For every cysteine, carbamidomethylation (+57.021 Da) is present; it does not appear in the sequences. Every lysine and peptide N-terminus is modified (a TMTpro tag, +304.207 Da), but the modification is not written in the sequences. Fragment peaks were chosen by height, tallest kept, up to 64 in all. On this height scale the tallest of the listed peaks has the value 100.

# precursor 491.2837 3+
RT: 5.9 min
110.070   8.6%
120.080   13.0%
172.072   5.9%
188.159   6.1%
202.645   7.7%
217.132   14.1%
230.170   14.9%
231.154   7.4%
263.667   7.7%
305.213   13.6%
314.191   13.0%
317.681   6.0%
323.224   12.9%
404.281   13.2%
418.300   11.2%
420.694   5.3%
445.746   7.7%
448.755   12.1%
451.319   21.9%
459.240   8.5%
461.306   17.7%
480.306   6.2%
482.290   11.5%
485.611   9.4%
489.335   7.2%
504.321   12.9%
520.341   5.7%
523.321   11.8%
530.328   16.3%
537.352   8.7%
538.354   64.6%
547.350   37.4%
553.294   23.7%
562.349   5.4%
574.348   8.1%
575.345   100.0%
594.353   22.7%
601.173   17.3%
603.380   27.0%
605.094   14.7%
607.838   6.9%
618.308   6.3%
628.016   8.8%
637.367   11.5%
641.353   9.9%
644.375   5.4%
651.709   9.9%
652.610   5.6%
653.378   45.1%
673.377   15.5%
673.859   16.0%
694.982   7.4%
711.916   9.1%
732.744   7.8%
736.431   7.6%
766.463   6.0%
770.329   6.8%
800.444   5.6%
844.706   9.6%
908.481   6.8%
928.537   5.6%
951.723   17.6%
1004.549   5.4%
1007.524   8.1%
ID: VGNPFDSK (99%)
Mods: only the fixed ones
Elemental formula: C54[13C]14H108N12[15N]4O19
Theoretical neutral mass: 1470.8328 Da
Explained intensity: 39%
Source protein: Aldehyde dehydrogenase, mitochondrial (ALDH2, P05091)
Position in protein: 348-355
Specificity: one end was not made by the enzyme
Stretches of unproven order: none
Interpreted peaks: 451.319 y1, 538.354 y2, 653.378 y3, 800.444 y4, 404.281 b1, 461.306 b2, 575.345 b3, 520.341 y2-H2O, 547.350 a3, 485.611 precursor-NH3(3+), 120.080 immonium F, 305.213 whole tag

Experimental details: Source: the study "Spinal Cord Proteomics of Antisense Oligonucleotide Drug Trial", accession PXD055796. Organism of origin: Homo sapiens. Experimental condition: run type: fraction series; material: spinal cord tissue; extract: high-pH reversed-phase peptide fraction; fraction: 06. The protease used was trypsin. Acquired on Orbitrap Astral with HCD.